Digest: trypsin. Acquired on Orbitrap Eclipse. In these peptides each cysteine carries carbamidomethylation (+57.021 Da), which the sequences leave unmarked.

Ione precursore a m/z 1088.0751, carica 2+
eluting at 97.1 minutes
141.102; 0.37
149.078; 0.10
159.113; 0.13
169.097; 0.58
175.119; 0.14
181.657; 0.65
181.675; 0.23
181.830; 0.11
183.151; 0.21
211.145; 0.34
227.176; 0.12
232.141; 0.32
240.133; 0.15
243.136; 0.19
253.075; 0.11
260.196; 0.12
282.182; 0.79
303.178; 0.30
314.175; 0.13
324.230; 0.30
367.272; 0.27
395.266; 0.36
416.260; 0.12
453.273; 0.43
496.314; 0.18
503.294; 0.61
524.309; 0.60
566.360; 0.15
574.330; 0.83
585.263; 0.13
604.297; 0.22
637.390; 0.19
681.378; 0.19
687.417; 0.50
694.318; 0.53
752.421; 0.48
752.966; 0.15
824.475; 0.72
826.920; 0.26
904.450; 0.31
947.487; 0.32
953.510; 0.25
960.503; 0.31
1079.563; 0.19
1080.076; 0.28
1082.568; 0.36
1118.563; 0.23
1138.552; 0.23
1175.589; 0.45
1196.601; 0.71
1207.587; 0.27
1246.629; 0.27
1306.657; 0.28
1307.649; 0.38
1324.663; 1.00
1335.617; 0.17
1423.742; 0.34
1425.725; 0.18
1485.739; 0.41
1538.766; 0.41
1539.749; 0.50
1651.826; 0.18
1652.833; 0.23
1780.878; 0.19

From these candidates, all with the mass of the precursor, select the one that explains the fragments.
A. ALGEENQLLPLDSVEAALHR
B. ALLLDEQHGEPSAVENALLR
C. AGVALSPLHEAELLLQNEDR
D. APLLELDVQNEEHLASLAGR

D; APLLELDVQNEEHLASLAGR. Matches (b and y ions) = 1 for A, 1 for B, 2 for C and 23 for D.

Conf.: 0.99
Peak annotations:
a2	141.102
b2	169.097
y1	175.119
int. PL-CO	183.151
int. PL	211.145
int. LL	227.176
y2	232.141
int. LE	243.136
b3	282.182
y3	303.178
int. PLL	324.230
a4	367.272
b4	395.266
y4	416.260
int. PLLE	453.273
a5	496.314
y5	503.294
b5	524.309
int. PLLEL	566.360
y6	574.330
b6	637.390
int. PLLELD	681.378
y7	687.417
b7	752.421
y8	824.475
y17 2+	947.487
y9	953.510
precursor-NH3 2+	1079.563
y10	1082.568
y11	1196.601
y12-H2O	1306.657
y12-NH3	1307.649
y12	1324.663
y13	1423.742
y14	1538.766
y15	1651.826
y15 M+1	1652.833
y16	1780.878